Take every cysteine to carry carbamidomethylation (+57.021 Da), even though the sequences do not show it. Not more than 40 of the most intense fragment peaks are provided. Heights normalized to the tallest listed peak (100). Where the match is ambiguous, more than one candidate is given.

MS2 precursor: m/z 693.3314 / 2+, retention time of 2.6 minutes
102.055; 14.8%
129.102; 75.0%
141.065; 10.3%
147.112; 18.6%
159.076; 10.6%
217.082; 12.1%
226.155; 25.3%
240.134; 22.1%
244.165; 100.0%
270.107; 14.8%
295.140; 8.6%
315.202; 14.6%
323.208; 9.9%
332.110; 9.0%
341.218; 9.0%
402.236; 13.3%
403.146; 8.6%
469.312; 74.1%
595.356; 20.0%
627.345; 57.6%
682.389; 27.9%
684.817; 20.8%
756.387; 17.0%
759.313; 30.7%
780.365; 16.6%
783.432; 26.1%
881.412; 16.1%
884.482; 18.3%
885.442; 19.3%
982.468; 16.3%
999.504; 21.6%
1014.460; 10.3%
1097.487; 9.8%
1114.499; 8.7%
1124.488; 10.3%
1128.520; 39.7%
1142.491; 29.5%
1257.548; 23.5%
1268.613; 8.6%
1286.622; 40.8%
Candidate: KENEEEPQSAPK (0.99)
Modifications: none
Formula: C57H92N16O24
Matched intensity: 59%
Bonds covered: 9 of 11
Precursor neutral mass: 1384.648 Da
Fragment ions:
102.055; 14.8% imm(E)
129.102; 75.0% y(1)-H2O
141.065; 10.3% int(SA-H2O)
147.112; 18.6% y(1)
159.076; 10.6% int(SA)
217.082; 12.1% ?
226.155; 25.3% y(2)-H2O
240.134; 22.1% b(2)-H2O
244.165; 100.0% y(2)
270.107; 14.8% ?
295.140; 8.6% ?
315.202; 14.6% y(3)
323.208; 9.9% ?
332.110; 9.0% ?
341.218; 9.0% ?
402.236; 13.3% y(4)
403.146; 8.6% ?
469.312; 74.1% ?
595.356; 20.0% ?
627.345; 57.6% y(6)
682.389; 27.9% ?
684.817; 20.8% precursor-NH3²⁺
756.387; 17.0% y(7)
759.313; 30.7% b(6)
780.365; 16.6% ?
783.432; 26.1% ?
881.412; 16.1% ?
884.482; 18.3% ?
885.442; 19.3% ?
982.468; 16.3% ?
999.504; 21.6% ?
1014.460; 10.3% y(9)
1097.487; 9.8% ?
1114.499; 8.7% a(10)
1124.488; 10.3% b(10)-H2O
1128.520; 39.7% y(10)
1142.491; 29.5% b(10)
1257.548; 23.5% y(11)
1268.613; 8.6% ?
1286.622; 40.8% ?

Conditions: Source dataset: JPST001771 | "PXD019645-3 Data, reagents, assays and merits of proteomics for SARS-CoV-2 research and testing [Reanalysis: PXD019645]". The sample: material: cells. enzyme=trypsin. Measured on Orbitrap Fusion Lumos.